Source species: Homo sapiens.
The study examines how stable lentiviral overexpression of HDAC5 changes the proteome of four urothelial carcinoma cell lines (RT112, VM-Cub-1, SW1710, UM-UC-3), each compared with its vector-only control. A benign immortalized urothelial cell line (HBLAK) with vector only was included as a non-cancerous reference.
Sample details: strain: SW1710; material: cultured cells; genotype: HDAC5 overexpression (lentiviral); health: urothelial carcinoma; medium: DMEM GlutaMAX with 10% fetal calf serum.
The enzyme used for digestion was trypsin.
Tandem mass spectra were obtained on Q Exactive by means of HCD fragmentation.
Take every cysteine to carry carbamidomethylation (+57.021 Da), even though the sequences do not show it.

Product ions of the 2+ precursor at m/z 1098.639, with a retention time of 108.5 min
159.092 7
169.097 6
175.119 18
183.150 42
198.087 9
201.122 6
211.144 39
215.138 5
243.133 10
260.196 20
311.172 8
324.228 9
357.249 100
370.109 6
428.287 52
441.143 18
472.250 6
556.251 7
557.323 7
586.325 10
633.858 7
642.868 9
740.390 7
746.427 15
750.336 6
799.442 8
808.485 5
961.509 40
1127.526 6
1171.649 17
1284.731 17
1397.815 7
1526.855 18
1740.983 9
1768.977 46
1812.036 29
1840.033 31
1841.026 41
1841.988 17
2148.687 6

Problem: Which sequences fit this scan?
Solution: SREIFLSQPILLELEAPLK
Probability correct: 0.99

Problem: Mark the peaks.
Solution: 357.25 is y3, 428.29 is y4, 1768.98 is b15, 183.15 is PI-CO internal, 1841.03 is b16 13C, 961.51 is b8, 211.14 is PI internal, 1840.03 is b16, 260.20 is y2, 1526.86 is b13, 1284.73 is b11, 1171.65 is b10, 746.43 is b6, 243.13 is EI internal, 586.33 is b10++, 1740.98 is a15, 642.87 is b11++, 324.23 is PIL internal, 1397.82 is b12, 633.86 is b11-H2O++, 557.32 is y5, 169.10 is AP internal, 201.12 is LS internal, 215.14 is EI-CO internal

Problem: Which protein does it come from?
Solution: Serine/threonine-protein phosphatase PP1-alpha catalytic subunit (PPP1CA, P62136), residues 42 to 60; the same sequence is also encoded elsewhere (other genes: 2).

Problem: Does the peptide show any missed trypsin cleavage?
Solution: 1, namely after R2.